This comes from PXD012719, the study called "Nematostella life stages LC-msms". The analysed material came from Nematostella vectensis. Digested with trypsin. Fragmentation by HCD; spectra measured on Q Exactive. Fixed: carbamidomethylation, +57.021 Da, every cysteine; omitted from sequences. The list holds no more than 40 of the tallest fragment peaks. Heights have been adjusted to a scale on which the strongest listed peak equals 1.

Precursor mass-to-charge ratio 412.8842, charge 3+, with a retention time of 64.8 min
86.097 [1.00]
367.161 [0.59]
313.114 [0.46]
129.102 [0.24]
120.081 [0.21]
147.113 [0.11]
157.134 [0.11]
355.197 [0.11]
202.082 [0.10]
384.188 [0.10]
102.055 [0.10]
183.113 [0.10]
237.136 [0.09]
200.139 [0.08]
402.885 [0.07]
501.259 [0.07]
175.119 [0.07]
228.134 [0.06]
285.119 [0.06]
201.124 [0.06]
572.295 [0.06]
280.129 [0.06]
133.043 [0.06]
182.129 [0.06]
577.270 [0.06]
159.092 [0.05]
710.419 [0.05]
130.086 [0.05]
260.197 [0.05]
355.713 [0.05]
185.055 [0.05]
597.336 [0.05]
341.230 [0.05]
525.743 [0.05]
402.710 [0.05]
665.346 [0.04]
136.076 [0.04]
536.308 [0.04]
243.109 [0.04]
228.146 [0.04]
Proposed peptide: ARICAEEFLK (0.99)
Modified residues: only the fixed ones
Elemental formula: C54H89N15O16S
Monoisotopic mass: 1235.6332 Da
Intensity explained: 44%
Bonds covered: 7 of 9
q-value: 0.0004
Protein match: Actin-related protein 2/3 complex subunit 4 (NEMVEDRAFT_v1g236559, A7RRG4)
Location: 157-166
Explained peaks: Imm-L/I (86.097), Imm-E (102.055), Imm-F (120.081), y1-H2O (129.102), y1-NH3 (130.086), Imm-C(cam) (133.043), y1 (147.113), b2 (228.146), y2 (260.197), b3 (341.230), b4 (501.259), y4 (536.308), b5 (572.295), y5 (665.346)